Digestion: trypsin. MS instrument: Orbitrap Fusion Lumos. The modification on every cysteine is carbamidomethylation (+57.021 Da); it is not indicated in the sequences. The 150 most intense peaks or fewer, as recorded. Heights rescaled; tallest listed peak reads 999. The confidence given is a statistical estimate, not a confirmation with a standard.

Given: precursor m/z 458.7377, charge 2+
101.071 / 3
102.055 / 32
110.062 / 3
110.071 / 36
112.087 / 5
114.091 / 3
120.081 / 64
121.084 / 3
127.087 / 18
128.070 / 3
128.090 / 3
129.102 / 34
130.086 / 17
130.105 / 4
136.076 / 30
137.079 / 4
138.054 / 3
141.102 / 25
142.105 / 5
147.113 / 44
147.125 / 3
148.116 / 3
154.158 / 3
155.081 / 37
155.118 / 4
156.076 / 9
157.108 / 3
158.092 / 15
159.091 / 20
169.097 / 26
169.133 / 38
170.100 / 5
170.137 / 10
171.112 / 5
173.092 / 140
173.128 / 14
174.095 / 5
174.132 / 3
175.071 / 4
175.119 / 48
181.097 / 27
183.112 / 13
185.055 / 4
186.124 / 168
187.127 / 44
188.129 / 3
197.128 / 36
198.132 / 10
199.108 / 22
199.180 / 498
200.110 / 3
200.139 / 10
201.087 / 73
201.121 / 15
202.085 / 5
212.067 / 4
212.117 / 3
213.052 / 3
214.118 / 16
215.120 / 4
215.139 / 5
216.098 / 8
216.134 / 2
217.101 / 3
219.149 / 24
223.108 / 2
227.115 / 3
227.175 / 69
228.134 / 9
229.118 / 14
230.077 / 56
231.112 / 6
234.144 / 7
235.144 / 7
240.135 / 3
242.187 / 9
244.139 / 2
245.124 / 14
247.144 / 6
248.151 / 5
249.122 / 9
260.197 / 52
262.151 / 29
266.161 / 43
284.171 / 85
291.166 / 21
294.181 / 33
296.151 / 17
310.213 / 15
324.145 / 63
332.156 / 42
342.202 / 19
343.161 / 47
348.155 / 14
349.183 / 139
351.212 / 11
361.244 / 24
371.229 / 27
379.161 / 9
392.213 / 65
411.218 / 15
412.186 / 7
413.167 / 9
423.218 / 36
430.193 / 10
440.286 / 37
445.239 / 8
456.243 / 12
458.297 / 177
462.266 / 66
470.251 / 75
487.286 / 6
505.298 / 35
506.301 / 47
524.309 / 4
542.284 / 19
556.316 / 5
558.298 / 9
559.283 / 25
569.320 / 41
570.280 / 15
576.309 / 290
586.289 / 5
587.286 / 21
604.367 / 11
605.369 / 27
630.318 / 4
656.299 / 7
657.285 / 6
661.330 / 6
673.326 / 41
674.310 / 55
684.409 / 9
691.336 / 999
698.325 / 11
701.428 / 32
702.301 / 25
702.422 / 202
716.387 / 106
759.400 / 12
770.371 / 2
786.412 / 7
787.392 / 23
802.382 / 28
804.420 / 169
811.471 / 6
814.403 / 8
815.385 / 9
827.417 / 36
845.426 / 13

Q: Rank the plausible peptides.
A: AEFVWHK (very high, 99%)

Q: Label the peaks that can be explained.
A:
mz,ion
102.055,Imm-E
110.071,Imm-H
120.081,Imm-F
121.084,Imm-F iso1
129.102,y1-H2O
130.086,y1-NH3
130.105,y1-H2O iso1
147.113,y1
148.116,y1 iso1
159.091,Imm-W
173.092,a2
174.095,a2 iso1
201.087,b2
266.161,y2-H2O
284.171,y2
348.155,b3
423.218,y6++
470.251,y3
569.320,y4
716.387,y5
827.417,y6-H2O
845.426,y6

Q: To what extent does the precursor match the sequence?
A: Computed m/z 458.7374, giving +0.6 ppm error.

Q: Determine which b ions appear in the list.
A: b2 and b3.